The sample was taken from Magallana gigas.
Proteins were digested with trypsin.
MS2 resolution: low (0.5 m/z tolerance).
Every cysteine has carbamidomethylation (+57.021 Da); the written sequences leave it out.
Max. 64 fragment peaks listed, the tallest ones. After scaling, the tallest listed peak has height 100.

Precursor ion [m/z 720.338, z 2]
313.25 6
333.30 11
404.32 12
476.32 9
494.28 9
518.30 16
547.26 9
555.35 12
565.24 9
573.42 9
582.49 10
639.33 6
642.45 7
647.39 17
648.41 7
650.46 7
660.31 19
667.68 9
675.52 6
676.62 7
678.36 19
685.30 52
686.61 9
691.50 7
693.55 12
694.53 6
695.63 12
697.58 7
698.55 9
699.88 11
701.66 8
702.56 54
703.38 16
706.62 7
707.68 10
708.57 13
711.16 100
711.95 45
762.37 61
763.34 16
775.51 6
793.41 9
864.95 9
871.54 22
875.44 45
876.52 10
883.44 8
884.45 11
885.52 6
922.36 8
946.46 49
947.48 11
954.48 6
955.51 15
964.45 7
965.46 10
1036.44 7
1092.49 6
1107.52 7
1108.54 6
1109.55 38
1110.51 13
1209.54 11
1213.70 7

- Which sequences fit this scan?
  GSSVYALDENAGTR, probability 99%

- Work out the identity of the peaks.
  {"b(4)-H2O": 313.25, "y(3)": 333.30, "y(4)": 404.32, "b(5)-H2O": 476.32, "b(5)": 494.28, "y(5)": 518.30, "b(6)-H2O": 547.26, "y(10)++": 555.35, "b(6)": 565.24, "y(12)-H2O++": 639.33, "y(6)": 647.39, "a(7)": 650.46, "b(7)-H2O": 660.31, "b(7)": 678.36, "parent-H2O++": 711.16, "y(7)": 762.37, "y(7) M+1": 763.34, "b(8)-H2O": 775.51, "b(8)": 793.41, "y(8)": 875.44, "y(8) M+1": 876.52, "b(9)": 922.36, "y(9)": 946.46, "y(9) M+1": 947.48, "b(10)": 1036.44, "y(10)-NH3": 1092.49, "b(11)": 1107.52, "b(11) M+1": 1108.54, "y(10)": 1109.55, "y(10) M+1": 1110.51}